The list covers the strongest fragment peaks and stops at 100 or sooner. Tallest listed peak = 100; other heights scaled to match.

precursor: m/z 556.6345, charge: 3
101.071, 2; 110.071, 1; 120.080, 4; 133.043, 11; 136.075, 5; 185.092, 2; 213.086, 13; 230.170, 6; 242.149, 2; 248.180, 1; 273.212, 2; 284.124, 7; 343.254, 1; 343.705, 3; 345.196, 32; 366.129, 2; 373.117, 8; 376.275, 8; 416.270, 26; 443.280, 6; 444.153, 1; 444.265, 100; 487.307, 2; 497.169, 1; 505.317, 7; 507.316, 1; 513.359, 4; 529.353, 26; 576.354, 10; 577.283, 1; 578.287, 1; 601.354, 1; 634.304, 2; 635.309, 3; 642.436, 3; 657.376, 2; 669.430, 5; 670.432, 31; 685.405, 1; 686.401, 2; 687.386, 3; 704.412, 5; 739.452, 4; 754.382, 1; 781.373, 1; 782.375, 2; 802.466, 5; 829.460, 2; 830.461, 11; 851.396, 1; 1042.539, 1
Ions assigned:
y3 576.354
y1 376.275
y2 505.317
intact tag 230.170
y4 704.412
immonium Y 136.075
y4-NH3 687.386
y4-H2O^2 343.705
b3 366.129
immonium Q 101.071
y2-H2O 487.307
y4-H2O 686.401
b8 851.396
b4 497.169
Best match: YSDMIVAAIQAEK[TMT6plex]
Estimated confidence: 90%
Mods: a TMT 6/10/11-plex tag on K13
Chemical formula: C71[13C]4H123N16[15N]O23S
Calculated mass: 1666.8803 Da
Error: +0.8 ppm
Bonds covered: 7 of 12
Source protein: Histone H1.0 (H1-0, A0ABI8A3L6)
Residues: 28-40
Precursor neutral mass: 1666.882 Da
Residues whose order the peaks leave open: Y1-D3, I5-A8

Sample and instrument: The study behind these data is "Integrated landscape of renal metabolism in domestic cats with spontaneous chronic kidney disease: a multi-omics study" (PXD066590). The sample originates from Felis catus. Cleavage enzyme: trypsin. MS instrument: Orbitrap Fusion Lumos.